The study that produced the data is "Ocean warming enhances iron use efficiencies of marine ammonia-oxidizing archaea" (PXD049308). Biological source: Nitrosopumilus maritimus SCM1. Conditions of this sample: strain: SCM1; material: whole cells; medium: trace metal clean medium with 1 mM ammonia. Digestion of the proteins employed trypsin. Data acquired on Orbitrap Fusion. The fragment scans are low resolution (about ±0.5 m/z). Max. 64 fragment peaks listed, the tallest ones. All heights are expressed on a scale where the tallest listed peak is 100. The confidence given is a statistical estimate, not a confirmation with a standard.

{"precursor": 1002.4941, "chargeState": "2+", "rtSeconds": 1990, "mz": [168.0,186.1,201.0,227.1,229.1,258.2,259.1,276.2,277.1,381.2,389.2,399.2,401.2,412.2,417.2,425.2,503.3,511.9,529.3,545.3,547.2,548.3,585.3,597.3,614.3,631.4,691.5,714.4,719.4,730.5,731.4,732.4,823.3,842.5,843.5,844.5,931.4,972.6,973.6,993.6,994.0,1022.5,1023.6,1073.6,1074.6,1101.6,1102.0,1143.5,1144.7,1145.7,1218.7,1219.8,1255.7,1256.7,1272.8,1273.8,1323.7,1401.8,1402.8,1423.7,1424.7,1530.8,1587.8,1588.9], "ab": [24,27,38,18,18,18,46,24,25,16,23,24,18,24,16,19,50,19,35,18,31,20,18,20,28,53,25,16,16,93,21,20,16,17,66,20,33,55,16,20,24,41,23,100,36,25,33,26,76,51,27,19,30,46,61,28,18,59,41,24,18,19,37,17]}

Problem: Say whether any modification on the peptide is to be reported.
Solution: No modification to report.

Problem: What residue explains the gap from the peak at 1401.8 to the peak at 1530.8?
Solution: Taking the difference yields 129.0, in agreement with glutamate (E), residue mass 129.0.

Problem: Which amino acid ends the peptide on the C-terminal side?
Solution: Lysine, symbol K.

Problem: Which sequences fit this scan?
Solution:
* LDSTGEEQATEIVQNIEK | 99%

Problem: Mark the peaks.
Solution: 276.2 [y2], 503.3 [y4], 631.4 [y5], 730.5 [y6], 843.5 [y7], 972.6 [y8], 1073.6 [y9], 1144.7 [y10], 1272.8 [y11], 1401.8 [y12], 1530.8 [y13], 1587.8 [y14], 229.1 [b2], 417.2 [b4], 732.4 [b7], 931.4 [b9], 258.2 [y2-H2O], 259.1 [y2-NH3], 614.3 [y5-NH3], 1255.7 [y11-NH3], 399.2 [b4-H2O], 585.3 [b6-H2O], 714.4 [b7-H2O], 842.5 [b8-H2O], 1143.5 [b11-H2O], 1256.7 [b12-H2O], 201.0 [a2], 389.2 [y3 or a4], 993.6 [parent-H2O++], 731.4 [y6 isotope], 844.5 [y7 isotope], 973.6 [y8 isotope], 1074.6 [y9 isotope], 1145.7 [y10 isotope], 1273.8 [y11 isotope], 1402.8 [y12 isotope], 1588.9 [y14 isotope]

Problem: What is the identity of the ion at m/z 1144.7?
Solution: The peak at m/z 1144.7 belongs to y10, i.e. the last 10 residues (ATEIVQNIEK), charge 1+.

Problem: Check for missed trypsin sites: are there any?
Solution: None present.